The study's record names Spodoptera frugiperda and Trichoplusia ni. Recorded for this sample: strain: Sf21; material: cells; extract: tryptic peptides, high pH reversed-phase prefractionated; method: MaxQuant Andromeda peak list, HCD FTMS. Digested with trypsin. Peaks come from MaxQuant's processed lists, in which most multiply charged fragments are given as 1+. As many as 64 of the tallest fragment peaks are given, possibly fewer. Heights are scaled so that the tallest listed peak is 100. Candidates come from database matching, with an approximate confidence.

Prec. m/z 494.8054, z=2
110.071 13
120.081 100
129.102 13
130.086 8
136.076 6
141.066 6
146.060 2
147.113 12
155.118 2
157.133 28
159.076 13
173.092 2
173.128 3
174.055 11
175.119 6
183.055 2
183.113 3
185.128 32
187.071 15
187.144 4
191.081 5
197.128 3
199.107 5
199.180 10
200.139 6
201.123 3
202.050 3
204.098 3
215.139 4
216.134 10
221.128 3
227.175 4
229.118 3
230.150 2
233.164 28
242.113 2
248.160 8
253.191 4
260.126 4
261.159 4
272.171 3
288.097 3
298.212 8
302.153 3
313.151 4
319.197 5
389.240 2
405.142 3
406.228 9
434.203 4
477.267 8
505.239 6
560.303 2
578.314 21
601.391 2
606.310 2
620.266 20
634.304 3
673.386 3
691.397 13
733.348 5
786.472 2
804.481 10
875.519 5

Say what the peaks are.
147.113 = y1+ +K, 248.160 = y2+ +T, 319.197 = y3+ +A, 406.228 = y4+ +S, 477.267 = y5+ +A, 578.314 = y6+ +T, 691.397 = y7+ +L, 804.481 = y8+ +L, 875.519 = y9+ +A, 185.128 = b2+ +LA, 298.212 = b3+ +L, 129.102 = y1-H2O+, 130.086 = y1-NH3+, 230.150 = y2-H2O+, 560.303 = y6-H2O+, 673.386 = y7-H2O+, 786.472 = y8-H2O+, 157.133 = a2+

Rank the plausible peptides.
LALLTASATK
Confidence: 99%
Other contenders: none close